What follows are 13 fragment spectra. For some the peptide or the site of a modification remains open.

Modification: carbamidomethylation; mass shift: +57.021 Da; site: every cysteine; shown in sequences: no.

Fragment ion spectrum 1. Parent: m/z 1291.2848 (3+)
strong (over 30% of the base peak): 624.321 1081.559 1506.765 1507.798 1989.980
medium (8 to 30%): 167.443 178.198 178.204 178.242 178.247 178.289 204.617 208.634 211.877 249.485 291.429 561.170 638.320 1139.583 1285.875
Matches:
  SGGSGETSDSAIATIGSTMPPTATSTPGVNPFTGLPHSQR (0.60)
  something unlisted (0.40)
Peak annotations:
- y_5, 624.321
- y_10, 1139.583
- y_14, 1506.765
- y_21++, 1081.559

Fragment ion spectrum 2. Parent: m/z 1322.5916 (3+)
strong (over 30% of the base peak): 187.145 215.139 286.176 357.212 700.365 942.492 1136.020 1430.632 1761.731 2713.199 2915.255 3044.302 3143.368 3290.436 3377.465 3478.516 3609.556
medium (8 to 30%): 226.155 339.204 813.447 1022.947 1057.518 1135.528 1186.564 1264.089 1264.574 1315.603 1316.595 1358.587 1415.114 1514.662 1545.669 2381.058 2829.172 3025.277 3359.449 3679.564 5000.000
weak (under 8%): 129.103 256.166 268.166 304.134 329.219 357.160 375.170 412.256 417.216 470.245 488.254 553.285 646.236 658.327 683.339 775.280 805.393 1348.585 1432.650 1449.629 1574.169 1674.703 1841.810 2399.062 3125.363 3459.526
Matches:
  TLAAMTSFVESDGEGAEPKPSVSEDDEEDELPARDEL (0.99)
Calculated mass: 3964.7532 Da | Error: -0.0 ppm | Bond coverage: 23 of 36 | Protein: Protein disulfide-isomerase (LOC113501048, A0A7E5WAY7) | Order not shown by the fragments: T1-L2, S11-D12, G13-A16, P18-K19, P20-V22, P32-L37
Peak annotations:
- y_6, 700.365
- y_7, 813.447
- y_8, 942.492
- y_9, 1057.518
- y_10, 1186.564
- y_11, 1315.603
- y_12, 1430.632
- y_13, 1545.669
- y_14, 1674.703
- y_15, 1761.731
- y_18++, 1022.947
- y_20++, 1135.528
- y_21, 2399.062
- y_25, 2713.199
- y_27, 2915.255
- y_28, 3044.302
- y_29, 3143.368
- y_30, 3290.436
- y_31, 3377.465
- y_32, 3478.516
- y_33, 3609.556
- b_2, 215.139
- b_3, 286.176
- b_4, 357.212
- b_5, 488.254
- y_6-NH3, 683.339
- y_21-H2O, 2381.058
- y_25-NH3++, 1348.585
- y_27-NH3++, 1449.629
- y_29-H2O, 3125.363
- y_31-H2O, 3359.449
- b_3-H2O, 268.166
- b_4-H2O, 339.204
- b_5-H2O, 470.245
- b_7-H2O, 658.327
- b_8-H2O, 805.393
- a_2, 187.145
- a_4, 329.219
- prec-H2O+++, 1316.595
- internal-PK, 226.155
- internal-LAA, 256.166
- internal-AMT, 304.134
- internal-AAMT, 375.170
- internal-KPSV, 412.256
- y_20++ iso1, 1136.020

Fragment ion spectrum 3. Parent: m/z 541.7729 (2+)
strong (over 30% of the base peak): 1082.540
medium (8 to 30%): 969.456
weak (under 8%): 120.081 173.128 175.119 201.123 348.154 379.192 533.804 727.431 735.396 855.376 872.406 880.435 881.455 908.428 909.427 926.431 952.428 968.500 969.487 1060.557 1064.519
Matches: none found

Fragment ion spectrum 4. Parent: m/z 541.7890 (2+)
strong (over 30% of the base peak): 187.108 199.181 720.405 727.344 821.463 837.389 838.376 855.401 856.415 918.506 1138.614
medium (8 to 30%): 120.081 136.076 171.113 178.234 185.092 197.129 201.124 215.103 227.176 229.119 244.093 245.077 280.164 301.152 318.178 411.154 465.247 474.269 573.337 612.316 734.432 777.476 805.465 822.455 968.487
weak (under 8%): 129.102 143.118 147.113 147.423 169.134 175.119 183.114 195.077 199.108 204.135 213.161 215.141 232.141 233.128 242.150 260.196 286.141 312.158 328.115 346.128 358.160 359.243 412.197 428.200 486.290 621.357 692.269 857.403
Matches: no peptide assigned

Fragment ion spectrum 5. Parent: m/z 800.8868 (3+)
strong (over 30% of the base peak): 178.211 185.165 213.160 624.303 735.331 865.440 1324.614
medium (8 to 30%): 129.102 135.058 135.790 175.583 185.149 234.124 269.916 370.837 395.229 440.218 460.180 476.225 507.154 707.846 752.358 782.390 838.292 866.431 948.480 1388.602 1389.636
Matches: unknown

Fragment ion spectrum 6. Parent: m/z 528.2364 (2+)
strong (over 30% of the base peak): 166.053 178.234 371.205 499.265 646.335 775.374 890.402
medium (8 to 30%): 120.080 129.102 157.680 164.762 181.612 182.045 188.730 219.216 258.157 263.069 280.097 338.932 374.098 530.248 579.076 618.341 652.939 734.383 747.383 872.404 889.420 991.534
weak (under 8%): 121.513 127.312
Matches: unidentified

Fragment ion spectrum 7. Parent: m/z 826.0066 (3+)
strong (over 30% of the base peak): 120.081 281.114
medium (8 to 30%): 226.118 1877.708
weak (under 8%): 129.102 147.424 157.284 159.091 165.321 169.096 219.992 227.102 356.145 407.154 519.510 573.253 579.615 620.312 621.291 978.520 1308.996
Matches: none found

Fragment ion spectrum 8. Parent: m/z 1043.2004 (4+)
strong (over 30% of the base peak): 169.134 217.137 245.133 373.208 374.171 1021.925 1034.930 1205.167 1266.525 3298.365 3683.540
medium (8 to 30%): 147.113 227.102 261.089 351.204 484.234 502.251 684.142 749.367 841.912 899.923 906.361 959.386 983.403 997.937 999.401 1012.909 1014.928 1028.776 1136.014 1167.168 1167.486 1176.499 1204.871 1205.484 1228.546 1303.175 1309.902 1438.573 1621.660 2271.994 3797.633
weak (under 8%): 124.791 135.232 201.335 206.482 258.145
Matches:
  LMELANAESQHADMDQDKDDDDADYYRQEVGVEPEK (0.90)
Calculated mass: 4168.7750 Da | Error: -0.6 ppm | Bond coverage: 10 of 35 | Protein: Protein Peter pan (LOC113493408, A0A7E5VFW1) | Order not shown by the fragments: A5-E8, S9-D17, K18-D22, A23-V32, P34-E35
Peak annotations:
- y_1, 147.113
- y_3, 373.208
- y_4, 502.251
- y_14++, 841.912
- y_19++, 1136.014
- y_28, 3298.365
- y_32, 3683.540
- y_35++++, 1014.928
- b_2, 245.133
- b_3, 374.171
- b_33, 3797.633
- b_33+++, 1266.525
- y_2-H2O, 258.145
- y_4-H2O, 484.234
- a_2, 217.137
- internal-EP, 227.102
- internal-ME, 261.089

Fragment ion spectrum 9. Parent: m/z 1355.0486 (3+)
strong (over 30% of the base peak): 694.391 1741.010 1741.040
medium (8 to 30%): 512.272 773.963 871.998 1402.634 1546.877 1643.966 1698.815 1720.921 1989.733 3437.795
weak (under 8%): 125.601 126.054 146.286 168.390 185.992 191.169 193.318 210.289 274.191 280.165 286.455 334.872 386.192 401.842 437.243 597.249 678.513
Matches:
  PSIDVLPPPGPPMEMPLEEPQAPPPPVIGIIYPPPEVR (0.60)
  something unlisted (0.40)
Peak annotations:
- y_2, 274.191
- y_6, 694.391
- y_14, 1546.877
- y_14++, 773.963
- y_15, 1643.966
- y_16, 1741.010
- b_5, 512.272
- b_3-H2O, 280.165

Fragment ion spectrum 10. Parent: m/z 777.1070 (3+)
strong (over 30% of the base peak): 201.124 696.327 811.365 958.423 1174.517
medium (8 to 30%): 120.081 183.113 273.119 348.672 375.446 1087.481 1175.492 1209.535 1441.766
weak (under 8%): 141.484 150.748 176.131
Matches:
  TVVTRPLPIYNVKLNSINCK (0.50)
  something unlisted (0.50)
Peak annotations:
- b_2, 201.124
- b_2-H2O, 183.113

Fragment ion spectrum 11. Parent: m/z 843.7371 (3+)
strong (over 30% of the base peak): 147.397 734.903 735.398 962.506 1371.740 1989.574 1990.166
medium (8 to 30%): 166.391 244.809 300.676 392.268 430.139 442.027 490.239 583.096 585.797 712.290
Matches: unknown

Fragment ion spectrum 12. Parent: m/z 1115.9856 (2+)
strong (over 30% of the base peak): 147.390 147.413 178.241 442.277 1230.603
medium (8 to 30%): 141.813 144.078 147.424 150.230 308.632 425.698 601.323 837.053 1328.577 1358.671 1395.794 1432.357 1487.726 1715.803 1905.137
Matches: no confident match

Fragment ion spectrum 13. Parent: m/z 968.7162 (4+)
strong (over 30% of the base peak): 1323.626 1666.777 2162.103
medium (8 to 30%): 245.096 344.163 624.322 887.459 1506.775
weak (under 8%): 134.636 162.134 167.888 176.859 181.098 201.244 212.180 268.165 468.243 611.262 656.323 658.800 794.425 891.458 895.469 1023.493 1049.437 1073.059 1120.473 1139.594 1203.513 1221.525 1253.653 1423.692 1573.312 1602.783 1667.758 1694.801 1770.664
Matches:
  SGGSGETSDSAIATIGSTMPPTATSTPGVNPFTGLPHSQR (0.90)
Calculated mass: 3870.8330 Da | Error: +0.7 ppm | Bond coverage: 10 of 39 | Protein: RNA helicase (LOC113505432, A0A7E5WUF2) | Order not shown by the fragments: S1-I12, I15-M19, P20-T26, P27-V29, P31-F32, G34-L35, P36-R40
Peak annotations:
- y_5, 624.322
- y_7, 794.425
- y_8, 895.469
- y_10, 1139.594
- y_11, 1253.653
- y_14, 1506.775
- y_21, 2162.103
- b_12, 1049.437
- b_13, 1120.473
- b_14, 1221.525
- b_14-H2O, 1203.513
- internal-GLP, 268.165
- internal-PPTAT, 468.243

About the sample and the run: The study's record names Spodoptera frugiperda and Trichoplusia ni. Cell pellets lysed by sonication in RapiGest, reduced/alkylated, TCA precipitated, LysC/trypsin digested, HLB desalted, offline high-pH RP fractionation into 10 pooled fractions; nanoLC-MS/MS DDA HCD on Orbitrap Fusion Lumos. The digesting enzyme was trypsin. Multiply charged fragments may be listed at their singly charged m/z, since the data were charge-deconvoluted.